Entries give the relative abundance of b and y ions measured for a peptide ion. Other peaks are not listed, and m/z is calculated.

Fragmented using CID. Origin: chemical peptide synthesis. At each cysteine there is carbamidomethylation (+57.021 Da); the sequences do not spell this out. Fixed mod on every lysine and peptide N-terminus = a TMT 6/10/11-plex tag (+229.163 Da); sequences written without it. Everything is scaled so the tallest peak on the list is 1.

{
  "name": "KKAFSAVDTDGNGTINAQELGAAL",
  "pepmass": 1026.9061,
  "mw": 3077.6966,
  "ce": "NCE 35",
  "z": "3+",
  "peaks": [[1097.128,1.000,"b15(2+)"],[876.019,0.867,"b10(2+)"],[1189.668,0.800,"b17(2+)"],[1318.218,0.766,"b19(2+)"],[1154.149,0.567,"b16(2+)"],[767.982,0.500,"b8(2+)"],[1253.697,0.400,"b18(2+)"],[1374.760,0.333,"b20(2+)"],[961.551,0.300,"b12(2+)"],[1040.586,0.167,"b14(2+)"],[710.468,0.133,"b7(2+)"],[990.062,0.133,"b13(2+)"],[1403.271,0.133,"b21(2+)"],[818.505,0.100,"b9(2+)"],[904.530,0.100,"b11(2+)"],[1328.680,0.100,"y14"],[660.934,0.067,"b6(2+)"],[944.686,0.067,"b2"],[1438.790,0.067,"b22(2+)"],[444.282,0.033,"y5"],[581.899,0.033,"b4(2+)"],[625.415,0.033,"b5(2+)"],[701.383,0.033,"y7"],[886.463,0.033,"y9"],[999.547,0.033,"y10"],[1162.792,0.033,"b4"],[1534.956,0.033,"b8"],[1751.031,0.033,"b10"]]
}

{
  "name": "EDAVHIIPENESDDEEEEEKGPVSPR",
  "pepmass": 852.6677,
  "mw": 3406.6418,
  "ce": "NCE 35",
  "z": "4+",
  "peaks": [[391.206,1.000,"b5(2+)"],[801.033,0.900,"y19(3+)"],[644.345,0.600,"b4"],[447.748,0.500,"b6(2+)"],[1257.588,0.350,"y20(2+)"],[1007.572,0.300,"b7"],[504.290,0.200,"b7(2+)"],[781.404,0.200,"b5"],[966.455,0.200,"y15(2+)"],[474.240,0.150,"b2"],[545.277,0.150,"b3"],[865.426,0.100,"y13(2+)"],[894.488,0.100,"b6"],[1087.998,0.100,"y17(2+)"],[1314.130,0.100,"y21(2+)"],[782.396,0.050,"b12(2+)"],[807.912,0.050,"y12(2+)"]]
}

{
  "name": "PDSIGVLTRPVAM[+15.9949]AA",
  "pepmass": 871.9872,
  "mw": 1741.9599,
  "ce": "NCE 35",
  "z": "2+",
  "peaks": [[442.250,1.000,"b2"],[1301.725,0.800,"y13"],[798.456,0.600,"b6"],[791.945,0.400,"b13(2+)"],[827.463,0.400,"b14(2+)"],[529.282,0.200,"b3"],[642.366,0.200,"b4"],[699.387,0.200,"b5"],[718.427,0.200,"b12(2+)"],[832.435,0.200,"y8"],[911.540,0.200,"b7"],[1101.609,0.200,"y11"],[1168.689,0.200,"b9"]]
}